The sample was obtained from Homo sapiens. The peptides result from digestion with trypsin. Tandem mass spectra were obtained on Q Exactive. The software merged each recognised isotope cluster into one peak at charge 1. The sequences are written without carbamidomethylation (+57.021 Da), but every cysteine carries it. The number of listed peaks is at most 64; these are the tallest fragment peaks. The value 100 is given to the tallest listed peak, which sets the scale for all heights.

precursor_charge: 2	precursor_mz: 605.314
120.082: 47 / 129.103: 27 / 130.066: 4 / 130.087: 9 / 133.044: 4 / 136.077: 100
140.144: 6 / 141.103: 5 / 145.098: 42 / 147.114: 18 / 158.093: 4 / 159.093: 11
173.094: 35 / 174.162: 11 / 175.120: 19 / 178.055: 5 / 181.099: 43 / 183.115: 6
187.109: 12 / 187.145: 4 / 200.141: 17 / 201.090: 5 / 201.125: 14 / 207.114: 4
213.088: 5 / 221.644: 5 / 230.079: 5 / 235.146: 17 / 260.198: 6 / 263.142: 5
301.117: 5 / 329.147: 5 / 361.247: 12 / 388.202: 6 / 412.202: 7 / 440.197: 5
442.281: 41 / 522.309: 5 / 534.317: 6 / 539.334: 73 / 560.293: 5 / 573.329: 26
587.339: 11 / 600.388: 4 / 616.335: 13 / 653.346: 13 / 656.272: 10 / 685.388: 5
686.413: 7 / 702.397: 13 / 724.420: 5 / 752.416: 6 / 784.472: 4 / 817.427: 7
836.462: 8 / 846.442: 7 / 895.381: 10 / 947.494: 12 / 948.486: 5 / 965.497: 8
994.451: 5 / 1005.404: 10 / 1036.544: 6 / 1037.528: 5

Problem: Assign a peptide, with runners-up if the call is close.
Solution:
1) VYTCLPESLK | good, 95%

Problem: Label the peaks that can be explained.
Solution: 147.114 [y1], 260.198 [y2], 573.329 [y5], 686.413 [y6], 846.442 [y7], 947.494 [y8], 263.142 [b2], 129.103 [y1-18], 130.087 [y1-17], 235.146 [a2], 133.044 [C(cam) immonium], 136.077 [Y immonium]
Likely co-fragmented peptide: TAAENDFVTLK (2+, m/z 604.81): 173.094 [b2], 361.247 [y3], 836.462 [y7], 965.497 [y8], 1036.544 [y9]